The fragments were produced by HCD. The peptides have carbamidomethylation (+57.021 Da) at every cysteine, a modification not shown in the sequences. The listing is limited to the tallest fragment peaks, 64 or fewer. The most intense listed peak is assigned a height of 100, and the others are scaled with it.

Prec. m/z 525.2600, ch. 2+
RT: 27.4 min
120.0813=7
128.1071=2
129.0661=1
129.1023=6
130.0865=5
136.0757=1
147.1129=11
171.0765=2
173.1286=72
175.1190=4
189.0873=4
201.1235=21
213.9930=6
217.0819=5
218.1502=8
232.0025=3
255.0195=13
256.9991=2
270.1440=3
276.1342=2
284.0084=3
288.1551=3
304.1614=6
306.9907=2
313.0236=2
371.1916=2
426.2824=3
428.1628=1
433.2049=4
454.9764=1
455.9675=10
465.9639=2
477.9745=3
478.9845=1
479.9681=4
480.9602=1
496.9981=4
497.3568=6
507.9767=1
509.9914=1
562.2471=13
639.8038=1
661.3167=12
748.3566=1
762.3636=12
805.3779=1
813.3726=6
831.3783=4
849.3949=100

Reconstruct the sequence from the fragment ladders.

A neutral mass of 1048.505 Da follows from the precursor at m/z 525.2600 with charge 2+.

y ladder (C-terminus first), start = water + proton (19.018):
y1 175.1190: +156.1012 = R
y2 304.1614: +129.0424 = E
y3 433.2049: +129.0435 = E
y4 562.2471: +129.0422 = E
y5 661.3167: +99.0696 = V
y6 762.3636: +101.0469 = T
y7 849.3949: +87.0313 = S
Delta mass, final y ion to intact peptide (MH+): 200.12 = a gap consistent with L/I + S, or T + V

b series, reading in from the N-terminus, initial value a proton (1.007):
b2 201.1235: +200.1162 = a gap consistent with L/I + S, or T + V
b3 288.1551: +87.0316 = S

That gives [200.1162 Da]STVEEER; these steps do not settle the rest.

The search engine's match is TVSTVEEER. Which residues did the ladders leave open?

- TV: calculated 200.116, observed 200.1162
The whole peptide comes to 1048.504 Da, against 1048.505 measured.

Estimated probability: 99%
Fragment assignments: 171.08 is int ST-H2O, 173.13 is a2, 175.12 is y1, 189.09 is int ST, 201.12 is b2, 270.14 is b3-H2O, 288.16 is b3, 304.16 is y2, 371.19 is b4-H2O, 433.20 is y3, 562.25 is y4, 661.32 is y5, 762.36 is y6, 831.38 is y7-H2O, 849.39 is y7